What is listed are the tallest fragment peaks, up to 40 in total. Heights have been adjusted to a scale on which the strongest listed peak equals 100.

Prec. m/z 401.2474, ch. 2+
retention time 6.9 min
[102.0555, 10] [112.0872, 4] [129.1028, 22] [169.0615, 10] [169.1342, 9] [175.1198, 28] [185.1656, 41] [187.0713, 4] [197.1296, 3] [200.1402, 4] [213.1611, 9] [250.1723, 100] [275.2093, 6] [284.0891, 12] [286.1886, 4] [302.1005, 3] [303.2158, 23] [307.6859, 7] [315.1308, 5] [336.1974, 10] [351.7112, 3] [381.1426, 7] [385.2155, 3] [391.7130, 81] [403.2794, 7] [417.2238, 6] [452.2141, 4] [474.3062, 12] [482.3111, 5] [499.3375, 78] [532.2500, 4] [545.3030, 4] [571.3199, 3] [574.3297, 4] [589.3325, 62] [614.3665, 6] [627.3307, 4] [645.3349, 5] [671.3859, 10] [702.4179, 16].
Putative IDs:
1. VIDAGAKK (98%)
Calculated monoisotopic mass: 800.4756 Da
Bond coverage: 4 of 7
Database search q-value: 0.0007
Protein: Sirohydrochlorin cobaltochelatase (cbiX, P61819)
Species: Methanococcus maripaludis
Observed mass: 800.480 Da
Ion assignments: y6 = 589.3325, a2 = 185.1656, y1-H2O = 129.1028, y7 = 702.4179, y5 = 474.3062, b2 = 213.1611, y2 = 275.2093, internal DAGA = 315.1308, y7++ = 351.7112, y6-H2O = 571.3199

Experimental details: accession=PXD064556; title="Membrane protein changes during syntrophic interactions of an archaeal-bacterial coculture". Species listed for the study: Nitratidesulfovibrio vulgaris str. Hildenborough and Methanococcus maripaludis S2. Conditions of this sample: material: whole cells; medium: CCMA medium, anaerobic, 37 °C; time: stationary phase. The peptides result from digestion with trypsin. Setup: Orbitrap Exploris 480, HCD.